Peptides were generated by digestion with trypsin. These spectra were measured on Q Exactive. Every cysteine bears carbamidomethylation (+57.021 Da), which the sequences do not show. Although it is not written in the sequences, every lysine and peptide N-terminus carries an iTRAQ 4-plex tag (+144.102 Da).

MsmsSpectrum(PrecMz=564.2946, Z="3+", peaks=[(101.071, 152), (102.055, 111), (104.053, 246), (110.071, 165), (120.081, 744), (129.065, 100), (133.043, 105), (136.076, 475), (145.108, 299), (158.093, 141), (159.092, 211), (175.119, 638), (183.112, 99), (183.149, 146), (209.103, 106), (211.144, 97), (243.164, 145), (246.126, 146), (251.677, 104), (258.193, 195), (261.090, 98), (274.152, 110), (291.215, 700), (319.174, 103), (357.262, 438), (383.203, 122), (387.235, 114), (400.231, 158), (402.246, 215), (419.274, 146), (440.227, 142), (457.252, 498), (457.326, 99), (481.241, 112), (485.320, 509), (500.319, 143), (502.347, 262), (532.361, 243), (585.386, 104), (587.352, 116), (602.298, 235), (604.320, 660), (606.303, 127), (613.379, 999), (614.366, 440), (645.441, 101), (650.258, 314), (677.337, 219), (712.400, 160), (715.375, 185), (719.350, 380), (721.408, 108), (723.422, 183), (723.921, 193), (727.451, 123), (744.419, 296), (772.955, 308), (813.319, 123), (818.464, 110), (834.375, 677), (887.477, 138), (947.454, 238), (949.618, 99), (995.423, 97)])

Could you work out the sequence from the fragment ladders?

The precursor at m/z 564.2946, charge 3+, has a neutral mass of 1689.862 Da.

y-ion series, C-terminus onward, starting at 19.018 (water plus a proton):
y1 175.119: +156.101 = R
y3 400.231: +225.112 = possibly P + Q
y4 457.252: +57.021 = G
y5 604.320: +147.068 = F
y6 719.350: +115.030 = D
y7 834.375: +115.025 = D
y8 947.454: +113.079 = L/I
From: last y ion; to: whole peptide (MH+); difference: 743.42 = an open gap

Beginning at a proton (1.007), read the b ions from the N-terminus:
b1 258.193: +257.186 = L/I with the terminal +144.10
b2 357.262: +99.069 = V
b3 485.320: +128.058 = Q
b4 613.379: +128.059 = Q
b5 744.419: +131.040 = M

From these steps alone: LVQQMLDDFG<gap 225.112>R. L is written for L/I.

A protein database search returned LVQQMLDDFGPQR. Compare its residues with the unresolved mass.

- PQ: calculated 225.111, observed 225.112
Total: 1689.863 Da calculated, 1689.862 Da from the precursor.

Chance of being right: 99%
Peak identities:
  101.071 immonium Q
  104.053 immonium M
  120.081 immonium F
  145.108 whole tag
  158.093 y(1)-NH3
  175.119 y(1)
  258.193 b(1)
  357.262 b(2)
  383.203 y(3)-NH3
  400.231 y(3)
  440.227 y(4)-NH3
  457.252 y(4)
  457.326 a(3)
  485.320 b(3)
  585.386 a(4)
  604.320 y(5)
  613.379 b(4)
  719.350 y(6)
  744.419 b(5)
  834.375 y(7)
  947.454 y(8)